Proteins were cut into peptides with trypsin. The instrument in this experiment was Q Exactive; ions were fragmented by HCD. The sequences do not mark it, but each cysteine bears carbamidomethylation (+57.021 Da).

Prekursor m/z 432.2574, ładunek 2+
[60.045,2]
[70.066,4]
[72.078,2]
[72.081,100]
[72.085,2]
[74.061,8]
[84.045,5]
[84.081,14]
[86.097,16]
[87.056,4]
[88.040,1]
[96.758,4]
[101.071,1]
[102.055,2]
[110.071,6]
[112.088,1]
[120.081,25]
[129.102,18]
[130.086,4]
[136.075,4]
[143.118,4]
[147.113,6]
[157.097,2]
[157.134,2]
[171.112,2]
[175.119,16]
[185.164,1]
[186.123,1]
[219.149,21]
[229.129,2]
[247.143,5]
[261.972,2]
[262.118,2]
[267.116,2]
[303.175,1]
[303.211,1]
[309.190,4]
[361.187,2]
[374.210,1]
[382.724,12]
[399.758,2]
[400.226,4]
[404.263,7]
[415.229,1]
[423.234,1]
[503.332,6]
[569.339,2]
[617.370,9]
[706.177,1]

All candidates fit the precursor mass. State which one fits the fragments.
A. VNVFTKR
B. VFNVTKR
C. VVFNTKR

The answer is B.

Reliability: 0.99
Fragment assignments: 72.081 [Imm-V], 74.061 [Imm-T], 84.081 [Imm-K-NH3], 87.056 [Imm-N], 112.088 [Imm-R-NH3], 120.081 [Imm-F], 175.119 [y1], 219.149 [a2], 247.143 [b2], 262.118 [int(FN)], 303.211 [y2], 309.190 [y5^2+], 361.187 [b3], 374.210 [y6-NH3^2+], 382.724 [y6^2+], 404.263 [y3], 503.332 [y4], 617.370 [y5]